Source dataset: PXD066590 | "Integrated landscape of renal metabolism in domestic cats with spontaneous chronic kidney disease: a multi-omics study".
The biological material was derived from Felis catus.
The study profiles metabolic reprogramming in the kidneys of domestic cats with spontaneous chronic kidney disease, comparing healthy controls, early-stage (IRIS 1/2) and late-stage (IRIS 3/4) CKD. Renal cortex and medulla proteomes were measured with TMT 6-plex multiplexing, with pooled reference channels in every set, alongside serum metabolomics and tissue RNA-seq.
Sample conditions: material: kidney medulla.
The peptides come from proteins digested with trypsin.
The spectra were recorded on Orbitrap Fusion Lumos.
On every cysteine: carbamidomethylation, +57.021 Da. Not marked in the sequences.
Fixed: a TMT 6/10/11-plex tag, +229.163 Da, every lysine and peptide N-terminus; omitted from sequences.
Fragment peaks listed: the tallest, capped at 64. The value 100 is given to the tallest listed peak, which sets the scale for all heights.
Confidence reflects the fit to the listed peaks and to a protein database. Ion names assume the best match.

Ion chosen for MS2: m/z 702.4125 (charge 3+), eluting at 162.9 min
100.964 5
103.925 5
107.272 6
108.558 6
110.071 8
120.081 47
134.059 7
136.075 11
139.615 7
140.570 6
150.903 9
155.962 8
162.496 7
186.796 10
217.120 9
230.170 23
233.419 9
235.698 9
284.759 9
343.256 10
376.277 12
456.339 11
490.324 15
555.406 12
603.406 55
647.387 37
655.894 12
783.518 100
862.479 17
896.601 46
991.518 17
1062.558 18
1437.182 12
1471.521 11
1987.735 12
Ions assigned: 120.081 (imm F) | 136.075 (imm Y) | 230.170 (cleaved tag) | 343.256 (b(1)) | 456.339 (b(2)) | 555.406 (b(3)) | 647.387 (y(5)) | 783.518 (b(5)) | 862.479 (y(7)) | 896.601 (b(6)) | 991.518 (y(8)) | 1062.558 (y(9))
Candidates, best first:
  LLVLDLFAESQPVYIR | 99%
PTMs: only the fixed ones | Elemental formula: C97[13C]4H162N21[15N]O26 | Mass error: +1.0 ppm | Bond coverage: 9 of 15 | Protein match: N-acetyl-alpha-glucosaminidase (NAGLU, A0ABI7X4W2) | Position in protein: 378-393 | Organism: Felis catus